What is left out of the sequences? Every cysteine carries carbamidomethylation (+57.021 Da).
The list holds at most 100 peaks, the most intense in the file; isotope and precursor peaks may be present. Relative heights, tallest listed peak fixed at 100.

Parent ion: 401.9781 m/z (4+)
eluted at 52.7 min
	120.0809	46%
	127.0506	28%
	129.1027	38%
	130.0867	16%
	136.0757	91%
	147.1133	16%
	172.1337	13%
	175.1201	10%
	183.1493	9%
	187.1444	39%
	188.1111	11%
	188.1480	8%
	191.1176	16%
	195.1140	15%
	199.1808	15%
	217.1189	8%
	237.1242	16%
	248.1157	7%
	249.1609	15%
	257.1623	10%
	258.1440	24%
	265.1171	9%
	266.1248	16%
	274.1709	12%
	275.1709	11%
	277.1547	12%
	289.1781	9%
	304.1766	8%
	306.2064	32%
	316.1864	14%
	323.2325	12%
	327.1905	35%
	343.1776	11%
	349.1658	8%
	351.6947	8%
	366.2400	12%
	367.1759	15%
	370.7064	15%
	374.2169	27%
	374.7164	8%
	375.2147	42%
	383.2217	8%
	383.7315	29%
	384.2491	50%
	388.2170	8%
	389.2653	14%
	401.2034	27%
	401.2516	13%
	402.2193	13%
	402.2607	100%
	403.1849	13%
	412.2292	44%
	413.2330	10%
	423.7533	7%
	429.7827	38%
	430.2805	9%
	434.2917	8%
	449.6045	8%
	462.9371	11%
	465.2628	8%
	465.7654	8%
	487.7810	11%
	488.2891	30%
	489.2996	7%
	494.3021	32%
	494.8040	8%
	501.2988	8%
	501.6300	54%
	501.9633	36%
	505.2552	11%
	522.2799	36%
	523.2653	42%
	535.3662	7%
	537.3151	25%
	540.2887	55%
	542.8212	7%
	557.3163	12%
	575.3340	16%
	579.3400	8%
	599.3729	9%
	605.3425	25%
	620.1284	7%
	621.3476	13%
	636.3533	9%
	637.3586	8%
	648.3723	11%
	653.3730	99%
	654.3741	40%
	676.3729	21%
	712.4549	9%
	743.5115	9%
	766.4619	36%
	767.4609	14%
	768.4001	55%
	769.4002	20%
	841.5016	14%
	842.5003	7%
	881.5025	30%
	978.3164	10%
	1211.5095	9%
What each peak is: 147.11 y1 +K, 275.17 y2 +Q, 412.23 y3 +H, 540.29 y4 +Q, 653.37 y5 +I, 327.19 y5++, 766.46 y6 +L, 383.73 y6++, 465.26 y7++ +Y, 462.94 y11+++, 375.21 b3 +AFR, 188.11 b3++, 575.33 b5 +LS, 676.37 b6 +T, 129.10 y1-H2O, 130.09 y1-NH3, 257.16 y2-H2O, 258.14 y2-NH3, 522.28 y4-H2O, 523.27 y4-NH3, 636.35 y5-NH3, 557.32 b5-H2O, 191.12 a2, 237.12 int TY-CO, 249.16 int YL-CO, 265.12 int TY, 266.12 int QH, 277.15 int YL, 304.18 int FR, 120.08 immonium F, 136.08 immonium Y, 413.23 y3 isotope, 465.77 y7++ isotope, 654.37 y5 isotope, 767.46 y6 isotope
Sequence: AFRLSTYLIQHQK, 99%
Molecular formula: C74H117N21O19
Calculated monoisotopic mass: 1603.8835 Da
Matched intensity: 45%
Species: Homo sapiens

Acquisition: The material is from Homo sapiens. The sample: strain: U2OS; extract: His10-SUMO-2 conjugate purification (denaturing). Digested with trypsin. The spectra were recorded with HCD fragmentation.